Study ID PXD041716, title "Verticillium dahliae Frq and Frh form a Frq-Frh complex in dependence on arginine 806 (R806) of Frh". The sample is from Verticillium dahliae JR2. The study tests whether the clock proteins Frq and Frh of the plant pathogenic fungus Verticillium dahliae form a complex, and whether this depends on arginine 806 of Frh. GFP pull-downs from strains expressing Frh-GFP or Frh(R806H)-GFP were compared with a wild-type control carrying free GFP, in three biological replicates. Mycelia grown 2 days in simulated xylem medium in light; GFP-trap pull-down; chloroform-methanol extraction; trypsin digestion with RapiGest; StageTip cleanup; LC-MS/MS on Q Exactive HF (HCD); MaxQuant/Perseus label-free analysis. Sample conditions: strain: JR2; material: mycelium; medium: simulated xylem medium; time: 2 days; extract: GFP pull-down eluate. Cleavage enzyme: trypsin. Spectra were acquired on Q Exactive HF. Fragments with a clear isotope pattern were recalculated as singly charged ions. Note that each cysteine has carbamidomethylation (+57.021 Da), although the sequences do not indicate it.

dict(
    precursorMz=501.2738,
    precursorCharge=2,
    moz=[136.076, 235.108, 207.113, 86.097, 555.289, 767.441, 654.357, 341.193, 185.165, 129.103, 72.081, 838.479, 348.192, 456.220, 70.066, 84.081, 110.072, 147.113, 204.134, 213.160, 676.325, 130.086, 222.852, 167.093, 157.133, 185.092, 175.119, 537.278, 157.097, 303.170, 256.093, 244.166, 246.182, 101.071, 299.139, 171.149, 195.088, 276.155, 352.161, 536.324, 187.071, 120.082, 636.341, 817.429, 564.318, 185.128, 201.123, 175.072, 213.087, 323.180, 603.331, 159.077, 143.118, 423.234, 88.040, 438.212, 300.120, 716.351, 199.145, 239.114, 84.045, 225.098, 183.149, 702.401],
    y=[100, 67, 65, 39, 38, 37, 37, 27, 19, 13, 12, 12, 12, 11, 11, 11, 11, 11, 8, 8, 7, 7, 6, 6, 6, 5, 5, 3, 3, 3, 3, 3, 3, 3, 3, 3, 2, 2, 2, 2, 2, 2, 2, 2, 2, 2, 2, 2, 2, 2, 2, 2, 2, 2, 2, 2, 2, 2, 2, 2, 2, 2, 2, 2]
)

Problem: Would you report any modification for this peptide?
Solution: None to report.

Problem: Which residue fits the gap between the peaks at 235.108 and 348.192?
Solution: A difference of 113.084 is observed; it matches leucine or isoleucine (L/I), residue mass 113.084.

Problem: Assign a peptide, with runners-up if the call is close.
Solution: YALVVDHGK
Match probability: 0.99

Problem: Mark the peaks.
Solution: 72.081 [imm V] | 84.081 [imm K-NH3] | 86.097 [imm L/I] | 88.040 [imm D] | 110.072 [imm H] | 129.103 [y1-H2O] | 130.086 [y1-NH3] | 136.076 [imm Y] | 147.113 [y1] | 157.133 [int AL-CO] | 167.093 [int HG-CO] | 171.149 [int VV-CO] | 185.128 [int AL] | 185.165 [int LV-CO] | 195.088 [int HG] | 199.145 [int VV] | 204.134 [y2] | 207.113 [a2] | 213.160 [int LV] | 235.108 [b2] | 323.180 [y3-H2O] | 341.193 [y3] | 348.192 [b3] | 352.161 [int VDH] | 438.212 [y4-H2O] | 456.220 [y4] | 537.278 [y5-H2O] | 555.289 [y5] | 636.341 [y6-H2O] | 654.357 [y6] | 767.441 [y7] | 838.479 [y8]

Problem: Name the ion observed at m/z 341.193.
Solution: The signal at m/z 341.193 corresponds to y3, namely the last 3 residues (HGK), charge 1+.

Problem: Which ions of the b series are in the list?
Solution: b2 and b3.

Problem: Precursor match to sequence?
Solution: The error is -1.1 ppm relative to the theoretical m/z of 501.2744.

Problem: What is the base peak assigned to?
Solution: The peak at m/z 136.076 is assigned to imm Y, which represents the immonium ion of tyrosine.